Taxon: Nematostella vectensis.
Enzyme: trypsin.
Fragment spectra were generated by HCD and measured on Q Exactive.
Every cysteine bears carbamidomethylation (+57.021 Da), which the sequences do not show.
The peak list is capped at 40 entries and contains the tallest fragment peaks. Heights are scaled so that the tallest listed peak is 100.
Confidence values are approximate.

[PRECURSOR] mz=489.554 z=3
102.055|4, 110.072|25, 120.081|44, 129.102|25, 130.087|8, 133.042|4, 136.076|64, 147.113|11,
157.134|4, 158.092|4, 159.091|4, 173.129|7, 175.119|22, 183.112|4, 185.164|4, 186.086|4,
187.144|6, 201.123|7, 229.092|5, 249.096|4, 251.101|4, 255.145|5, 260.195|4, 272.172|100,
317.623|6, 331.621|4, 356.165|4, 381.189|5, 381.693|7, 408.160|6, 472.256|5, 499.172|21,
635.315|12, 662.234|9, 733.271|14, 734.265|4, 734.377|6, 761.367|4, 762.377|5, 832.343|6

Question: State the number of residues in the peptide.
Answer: Residues: 12.

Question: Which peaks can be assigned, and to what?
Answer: 175.119 -> y1, 272.172 -> y2, 635.315 -> y5, 734.377 -> y6, 499.172 -> b4, 662.234 -> b5, 331.621 -> b5^2+, 733.271 -> b6, 832.343 -> b7, 158.092 -> y1-17, 255.145 -> y2-17, 408.160 -> b7-17^2+, 110.072 -> immonium H, 120.081 -> immonium F, 133.042 -> immonium C(cam), 136.076 -> immonium Y

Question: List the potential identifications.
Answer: HSNCYAVFTDPR
Confidence in the match: high
Could also be: none found

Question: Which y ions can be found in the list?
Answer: y1, y2, y5 and y6.

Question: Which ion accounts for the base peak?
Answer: It is y2 at m/z 272.172: the last 2 residues (PR), charge 1+.